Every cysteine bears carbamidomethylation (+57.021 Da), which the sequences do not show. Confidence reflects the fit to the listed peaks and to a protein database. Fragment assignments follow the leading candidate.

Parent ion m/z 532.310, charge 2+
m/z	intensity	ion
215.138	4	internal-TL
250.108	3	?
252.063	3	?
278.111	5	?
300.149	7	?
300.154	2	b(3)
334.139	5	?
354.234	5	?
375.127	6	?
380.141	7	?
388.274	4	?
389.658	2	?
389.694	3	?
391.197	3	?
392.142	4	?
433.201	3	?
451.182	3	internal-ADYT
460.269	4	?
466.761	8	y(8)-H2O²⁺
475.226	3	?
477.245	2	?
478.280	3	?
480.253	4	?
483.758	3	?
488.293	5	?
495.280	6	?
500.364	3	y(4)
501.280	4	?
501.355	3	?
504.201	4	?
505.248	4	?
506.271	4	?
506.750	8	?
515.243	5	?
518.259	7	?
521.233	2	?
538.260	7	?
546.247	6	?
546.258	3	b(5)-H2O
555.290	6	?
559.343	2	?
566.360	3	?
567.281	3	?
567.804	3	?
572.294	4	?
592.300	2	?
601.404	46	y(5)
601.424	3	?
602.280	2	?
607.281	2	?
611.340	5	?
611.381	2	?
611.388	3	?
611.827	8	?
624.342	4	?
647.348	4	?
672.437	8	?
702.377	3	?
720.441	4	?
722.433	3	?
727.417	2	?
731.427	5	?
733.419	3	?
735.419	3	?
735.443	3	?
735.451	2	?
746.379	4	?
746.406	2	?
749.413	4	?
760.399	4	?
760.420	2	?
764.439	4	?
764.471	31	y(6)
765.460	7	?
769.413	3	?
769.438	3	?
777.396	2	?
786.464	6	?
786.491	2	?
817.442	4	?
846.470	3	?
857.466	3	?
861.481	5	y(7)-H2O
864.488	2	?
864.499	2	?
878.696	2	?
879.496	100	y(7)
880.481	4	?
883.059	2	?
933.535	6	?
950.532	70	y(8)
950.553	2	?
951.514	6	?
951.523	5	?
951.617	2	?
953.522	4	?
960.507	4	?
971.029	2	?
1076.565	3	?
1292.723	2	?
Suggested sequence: IADYTLVIR
Posterior probability: 0.98
Share of listed intensity explained: 45% | Bonds covered: 5 of 8 | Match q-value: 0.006 | From protein: Vitamin B12 import ATP-binding protein BtuD (NEF87_001423, A0ABY6HP87) | Location: 232-240

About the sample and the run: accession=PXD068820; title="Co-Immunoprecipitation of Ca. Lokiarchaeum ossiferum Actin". The biological source of the sample is Candidatus Lokiarchaeum ossiferum. Conditions of this sample: material: formaldehyde-crosslinked cell lysate; treatment: anti-Lokiactin antibody pull-down; extract: immunoprecipitation, on-bead digest. Proteolysis was carried out with trypsin. Data acquired on timsTOF HT.